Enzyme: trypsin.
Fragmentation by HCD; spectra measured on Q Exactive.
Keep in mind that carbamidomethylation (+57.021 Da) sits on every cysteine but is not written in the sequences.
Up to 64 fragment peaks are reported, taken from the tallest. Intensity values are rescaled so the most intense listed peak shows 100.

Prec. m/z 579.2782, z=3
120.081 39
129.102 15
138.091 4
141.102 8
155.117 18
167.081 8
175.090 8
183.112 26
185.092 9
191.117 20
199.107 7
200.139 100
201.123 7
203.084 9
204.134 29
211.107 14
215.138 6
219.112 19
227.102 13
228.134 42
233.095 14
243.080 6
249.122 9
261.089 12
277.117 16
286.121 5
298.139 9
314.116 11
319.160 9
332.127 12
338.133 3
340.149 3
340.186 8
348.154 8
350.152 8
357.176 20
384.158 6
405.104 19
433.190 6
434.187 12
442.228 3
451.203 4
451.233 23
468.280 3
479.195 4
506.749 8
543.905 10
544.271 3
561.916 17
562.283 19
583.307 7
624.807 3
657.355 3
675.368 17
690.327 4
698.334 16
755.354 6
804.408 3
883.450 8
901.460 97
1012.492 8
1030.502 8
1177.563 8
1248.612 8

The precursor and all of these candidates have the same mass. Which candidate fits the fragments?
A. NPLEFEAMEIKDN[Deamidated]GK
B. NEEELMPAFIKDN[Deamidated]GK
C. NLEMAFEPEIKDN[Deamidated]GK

C: NLEMAFEPEIKDN[Deamidated]GK. b and y ions that find a matching peak: 6 for A, 5 for B and 15 for C.

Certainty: 99%
Fragment annotation:
imm. F: 120.081
y(1)-H2O: 129.102
int(MA-CO): 175.090
int(AF-CO): 191.117
int(EP-CO): 199.107
a(2): 200.139
int(MA): 203.084
y(2): 204.134
b(2)-NH3: 211.107
int(AF): 219.112
int(EP): 227.102
b(2): 228.134
int(EM-CO): 233.095
int(EM-H2O): 243.080
int(FE-CO): 249.122
int(EM): 261.089
int(FE): 277.117
int(EMA-H2O): 314.116
y(3): 319.160
int(EMA): 332.127
b(3)-NH3: 340.149
int(PEI): 340.186
int(AFE): 348.154
int(MAF): 350.152
b(3): 357.176
y(4): 434.187
y(8)-H2O 2+: 442.228
y(8) 2+: 451.233
int(PEIK): 468.280
int(EMAF): 479.195
y(9)-H2O 2+: 506.749
y(5)-H2O: 544.271
y(5): 562.283
int(PEIKD): 583.307
y(11) 2+: 624.807
y(6)-H2O: 657.355
y(6): 675.368
y(12) 2+: 690.327
int(PEIKDN[Deamidated]): 698.334
y(7): 804.408
y(8)-H2O: 883.450
y(8): 901.460
y(9)-H2O: 1012.492
y(9): 1030.502
y(10): 1177.563
y(11): 1248.612